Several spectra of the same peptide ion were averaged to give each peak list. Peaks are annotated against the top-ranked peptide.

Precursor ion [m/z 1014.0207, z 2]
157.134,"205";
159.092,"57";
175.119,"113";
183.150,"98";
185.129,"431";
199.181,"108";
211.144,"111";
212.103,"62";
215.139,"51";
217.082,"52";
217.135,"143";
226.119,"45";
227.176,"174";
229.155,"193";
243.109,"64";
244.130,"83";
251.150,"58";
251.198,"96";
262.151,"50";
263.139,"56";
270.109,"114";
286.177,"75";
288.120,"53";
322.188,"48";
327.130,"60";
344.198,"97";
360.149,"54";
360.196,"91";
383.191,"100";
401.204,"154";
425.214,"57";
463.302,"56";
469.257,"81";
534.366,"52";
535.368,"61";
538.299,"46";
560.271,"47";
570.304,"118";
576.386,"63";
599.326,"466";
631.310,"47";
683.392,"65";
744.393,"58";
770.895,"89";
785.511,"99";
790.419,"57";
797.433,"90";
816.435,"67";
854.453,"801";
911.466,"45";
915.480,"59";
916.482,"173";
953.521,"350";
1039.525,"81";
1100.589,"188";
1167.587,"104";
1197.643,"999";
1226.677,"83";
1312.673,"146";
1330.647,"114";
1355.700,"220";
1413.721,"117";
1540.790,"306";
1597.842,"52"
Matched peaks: 175.119 y_1; 262.151 y_2; 425.214 y_3; 538.299 y_4; 911.466 y_7; 1039.525 y_8; 1167.587 y_9; 1330.647 y_10; 1540.790 y_12; 770.895 y_12++; 227.176 b_2; 199.181 a_2
Proposed peptide: LLMEPLYQQEMLLYSR (99%)
Mods: none; Theoretical neutral mass: 2026.0268 Da; Matched intensity: 15%; Backbone bonds with an ion: 10 of 15; Residues the ladder does not order: M3-E4, P5-L6, E10-L12

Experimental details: The sample material stems from Escherichia coli. Spectra were acquired by HCD fragmentation.